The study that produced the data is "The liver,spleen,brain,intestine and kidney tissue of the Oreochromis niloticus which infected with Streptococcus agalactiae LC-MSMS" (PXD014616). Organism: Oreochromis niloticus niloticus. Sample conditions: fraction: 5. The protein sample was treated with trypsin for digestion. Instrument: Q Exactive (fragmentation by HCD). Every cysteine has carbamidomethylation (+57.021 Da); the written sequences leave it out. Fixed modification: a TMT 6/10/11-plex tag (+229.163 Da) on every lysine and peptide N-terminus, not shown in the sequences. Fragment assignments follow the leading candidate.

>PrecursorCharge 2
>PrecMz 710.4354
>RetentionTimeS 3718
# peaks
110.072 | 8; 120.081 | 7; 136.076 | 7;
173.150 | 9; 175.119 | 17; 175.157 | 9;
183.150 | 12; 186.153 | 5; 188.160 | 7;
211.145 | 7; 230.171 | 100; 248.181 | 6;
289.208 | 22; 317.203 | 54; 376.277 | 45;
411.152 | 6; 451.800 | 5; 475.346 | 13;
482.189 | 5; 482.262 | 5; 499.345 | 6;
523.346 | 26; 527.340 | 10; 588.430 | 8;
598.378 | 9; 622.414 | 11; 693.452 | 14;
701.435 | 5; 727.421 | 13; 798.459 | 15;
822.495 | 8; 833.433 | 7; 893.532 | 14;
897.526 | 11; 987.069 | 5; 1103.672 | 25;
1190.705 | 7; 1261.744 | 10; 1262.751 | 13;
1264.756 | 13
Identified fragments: 376.277 = y1; 523.346 = y2; 622.414 = y3; 693.452 = y4; 822.495 = y5; 893.532 = y6; 1103.672 = y8; 317.203 = b1; 527.340 = b3; 598.378 = b4; 727.421 = b5; 798.459 = b6; 897.526 = b7; 289.208 = a1; 499.345 = a3; 701.435 = p-18^2+; 183.150 = int(PI-28); 211.145 = int(PI); 482.262 = int(PIAEA); 120.081 = immonium F; 230.171 = tag ion
Proposed peptide: SPIAEAVFK
Est. probability: 99%
Chemical formula: C61[13C]8H112N12[15N]2O17
Calculated mass: 1418.8539 Da
Intensity explained: 72%
Bond coverage: 7 of 8
Source protein: Low molecular weight phosphotyrosine protein phosphatase (ACP1, A0A669AV41)